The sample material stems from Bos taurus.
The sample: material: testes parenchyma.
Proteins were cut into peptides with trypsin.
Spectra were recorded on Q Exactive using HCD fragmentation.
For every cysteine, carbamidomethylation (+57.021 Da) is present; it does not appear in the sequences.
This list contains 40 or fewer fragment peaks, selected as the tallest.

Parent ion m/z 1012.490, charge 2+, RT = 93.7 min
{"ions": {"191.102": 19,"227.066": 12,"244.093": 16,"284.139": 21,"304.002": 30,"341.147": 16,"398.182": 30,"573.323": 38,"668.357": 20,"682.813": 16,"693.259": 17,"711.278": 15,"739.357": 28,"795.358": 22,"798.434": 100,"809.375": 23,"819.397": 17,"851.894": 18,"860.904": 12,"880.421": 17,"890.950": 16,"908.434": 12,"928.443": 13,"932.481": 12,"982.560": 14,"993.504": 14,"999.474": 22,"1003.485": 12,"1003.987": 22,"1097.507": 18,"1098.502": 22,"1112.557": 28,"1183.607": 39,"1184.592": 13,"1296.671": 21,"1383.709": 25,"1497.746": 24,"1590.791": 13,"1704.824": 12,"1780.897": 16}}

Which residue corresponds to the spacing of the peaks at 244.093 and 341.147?
Here the gap is 97.054, a match for proline (P) with its residue mass of 97.053.

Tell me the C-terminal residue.
A, that is, alanine.

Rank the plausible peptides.
  QDPWNSLALADSHGDIITA: 99%

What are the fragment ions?
  1183.607 y12
  398.182 int(PWN)
  1112.557 y11
  1383.709 y14
  1497.746 y15
  795.358 b15-H2O++
  999.474 y10
  1003.987 parent-NH3++
  1296.671 y13
  284.139 int(PW)
  191.102 y2
  851.894 b16-H2O++
  244.093 b2
  890.950 y17++
  341.147 b3
  1780.897 y17
  711.278 b6-NH3
  928.443 y9
  908.434 b17-H2O++
  1003.485 parent-H2O++
  227.066 b2-NH3
  860.904 b16++

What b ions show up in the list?
b2, b3 and b16.